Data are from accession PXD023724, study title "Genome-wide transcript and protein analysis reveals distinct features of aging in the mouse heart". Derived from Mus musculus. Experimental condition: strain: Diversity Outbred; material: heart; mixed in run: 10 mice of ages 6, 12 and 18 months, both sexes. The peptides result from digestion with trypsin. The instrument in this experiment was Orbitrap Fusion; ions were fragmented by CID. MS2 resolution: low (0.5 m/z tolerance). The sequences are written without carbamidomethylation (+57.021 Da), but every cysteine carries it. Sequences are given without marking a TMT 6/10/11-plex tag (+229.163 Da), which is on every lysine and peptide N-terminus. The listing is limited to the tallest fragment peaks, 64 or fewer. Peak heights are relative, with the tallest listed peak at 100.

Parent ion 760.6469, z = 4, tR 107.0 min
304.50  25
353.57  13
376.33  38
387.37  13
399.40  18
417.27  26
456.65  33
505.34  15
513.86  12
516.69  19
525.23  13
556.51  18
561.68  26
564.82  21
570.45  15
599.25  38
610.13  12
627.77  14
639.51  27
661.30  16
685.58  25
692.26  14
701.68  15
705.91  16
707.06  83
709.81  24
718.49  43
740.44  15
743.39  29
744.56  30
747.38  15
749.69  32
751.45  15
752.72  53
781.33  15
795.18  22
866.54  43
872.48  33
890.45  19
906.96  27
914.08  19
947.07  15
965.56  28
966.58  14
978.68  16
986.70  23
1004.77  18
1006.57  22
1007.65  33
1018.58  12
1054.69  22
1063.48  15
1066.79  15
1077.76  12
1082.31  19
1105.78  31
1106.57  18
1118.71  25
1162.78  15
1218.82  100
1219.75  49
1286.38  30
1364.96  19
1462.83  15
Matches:
* TERPRPNTFVIRCLQWTTVIER + a calcium ion in place of two protons (+37.947 Da) (site open), highly likely, 90%
Protein match: RAC-beta serine/threonine-protein kinase (Akt2, Q60823)
Residues: 65-86
Ions assigned:
304.50  25 y2
353.57  13 unknown
376.33  38 b4++
387.37  13 unknown
399.40  18 y3-H2O
417.27  26 y3
456.65  33 unknown
505.34  15 unknown
513.86  12 unknown
516.69  19 unknown
525.23  13 unknown
556.51  18 unknown
561.68  26 unknown
564.82  21 unknown
570.45  15 unknown
599.25  38 unknown
610.13  12 unknown
627.77  14 unknown
639.51  27 unknown
661.30  16 unknown
685.58  25 unknown
692.26  14 unknown
701.68  15 unknown
705.91  16 unknown
707.06  83 unknown
709.81  24 unknown
718.49  43 y6
740.44  15 unknown
743.39  29 unknown
744.56  30 unknown
747.38  15 unknown
749.69  32 unknown
751.45  15 b4
752.72  53 unknown
781.33  15 unknown
795.18  22 unknown
866.54  43 unknown
872.48  33 unknown
890.45  19 b5-NH3
906.96  27 unknown
914.08  19 unknown
947.07  15 unknown
965.56  28 unknown
966.58  14 unknown
978.68  16 unknown
986.70  23 b6-H2O
1004.77  18 b14++ or b6
1006.57  22 unknown
1007.65  33 unknown
1018.58  12 y16++
1054.69  22 unknown
1063.48  15 unknown
1066.79  15 unknown
1077.76  12 unknown
1082.31  19 unknown
1105.78  31 unknown
1106.57  18 unknown
1118.71  25 b7
1162.78  15 unknown
1218.82  100 unknown
1219.75  49 unknown
1286.38  30 unknown
1364.96  19 unknown
1462.83  15 unknown